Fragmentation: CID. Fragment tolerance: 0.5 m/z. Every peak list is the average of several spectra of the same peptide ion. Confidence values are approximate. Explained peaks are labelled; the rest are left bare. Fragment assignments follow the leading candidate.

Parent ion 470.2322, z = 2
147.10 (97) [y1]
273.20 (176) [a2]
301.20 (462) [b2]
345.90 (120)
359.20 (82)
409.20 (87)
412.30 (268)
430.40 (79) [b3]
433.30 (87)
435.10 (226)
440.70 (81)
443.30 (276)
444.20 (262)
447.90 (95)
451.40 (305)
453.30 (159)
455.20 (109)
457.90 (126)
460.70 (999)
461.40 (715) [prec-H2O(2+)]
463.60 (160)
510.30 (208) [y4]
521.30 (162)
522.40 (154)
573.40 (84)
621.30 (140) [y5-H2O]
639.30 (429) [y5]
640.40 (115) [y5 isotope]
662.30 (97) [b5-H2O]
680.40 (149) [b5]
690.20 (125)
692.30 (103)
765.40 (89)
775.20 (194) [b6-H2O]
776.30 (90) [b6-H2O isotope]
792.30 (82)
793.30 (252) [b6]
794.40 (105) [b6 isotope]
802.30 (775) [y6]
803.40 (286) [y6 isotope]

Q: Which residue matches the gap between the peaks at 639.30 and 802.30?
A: The spacing comes out at 163.00. That corresponds to tyrosine (Y), residue mass 163.06.

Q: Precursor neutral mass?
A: 938.450 Da, calculated as (m/z − 1.00728) × 2.

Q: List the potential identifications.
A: HYEYSLK (firm, 99%)

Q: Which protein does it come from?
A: Frataxin homolog, mitochondrial (SPCC1183.03c, O74831), residues 115 to 121.

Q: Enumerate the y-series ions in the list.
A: y1, y4, y5 and y6.

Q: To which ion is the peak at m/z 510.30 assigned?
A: Assignment for m/z 510.30: y4, i.e. the last 4 residues (YSLK), charge 1+.

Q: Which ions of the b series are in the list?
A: b2, b3, b5 and b6.